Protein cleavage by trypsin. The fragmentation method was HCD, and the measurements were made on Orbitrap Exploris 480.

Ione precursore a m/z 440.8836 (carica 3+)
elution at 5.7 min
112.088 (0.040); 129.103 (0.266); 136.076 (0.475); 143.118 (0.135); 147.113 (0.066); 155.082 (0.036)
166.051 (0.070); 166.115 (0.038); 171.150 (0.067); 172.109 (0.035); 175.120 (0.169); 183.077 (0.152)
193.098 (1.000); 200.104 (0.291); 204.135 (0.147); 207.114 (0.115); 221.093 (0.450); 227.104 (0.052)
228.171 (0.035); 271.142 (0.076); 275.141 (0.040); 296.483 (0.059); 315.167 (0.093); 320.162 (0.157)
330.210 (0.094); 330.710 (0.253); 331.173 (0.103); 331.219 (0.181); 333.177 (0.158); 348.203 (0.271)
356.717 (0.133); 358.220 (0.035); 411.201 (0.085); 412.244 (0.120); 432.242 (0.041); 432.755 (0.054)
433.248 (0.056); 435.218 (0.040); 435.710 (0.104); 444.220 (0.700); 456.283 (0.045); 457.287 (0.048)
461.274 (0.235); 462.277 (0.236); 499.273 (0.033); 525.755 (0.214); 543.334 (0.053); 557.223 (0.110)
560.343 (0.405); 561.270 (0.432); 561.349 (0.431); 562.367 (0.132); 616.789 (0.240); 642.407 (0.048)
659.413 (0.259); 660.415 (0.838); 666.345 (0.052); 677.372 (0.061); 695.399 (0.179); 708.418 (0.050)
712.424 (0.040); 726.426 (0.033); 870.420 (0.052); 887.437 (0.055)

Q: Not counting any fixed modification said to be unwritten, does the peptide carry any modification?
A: None.

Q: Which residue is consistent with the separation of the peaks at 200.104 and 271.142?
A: Subtraction gives 71.038, which matches the residue mass of alanine (A) (71.037).

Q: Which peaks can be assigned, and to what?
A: 175.120 y1 +R, 331.219 y2 +R, 166.115 y2^2, 331.173 y6^2, 887.437 y8 +PE, 444.220 y8^2, 525.755 y9^2 +Y, 561.270 y10^2 +A, 200.104 b2 +AQ, 271.142 b3 +A, 499.273 y4-18, 870.420 y8-17, 435.218 y8-18^2, 435.710 y8-17^2, 616.789 y11-17^2, 183.077 b2-17, 172.109 a2, 557.223 int. PEGSAD, 112.088 R-17 immonium, 136.076 Y immonium

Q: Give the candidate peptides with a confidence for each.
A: AQAYPEGSADRR - 99%
Likely also present: GYVVKEGK/2 at m/z 440.25, with 147.113 y1, 204.135 y2, 221.093 b2, 320.162 b3, 333.177 y3, 461.274 y4, 560.343 y5, 659.413 y6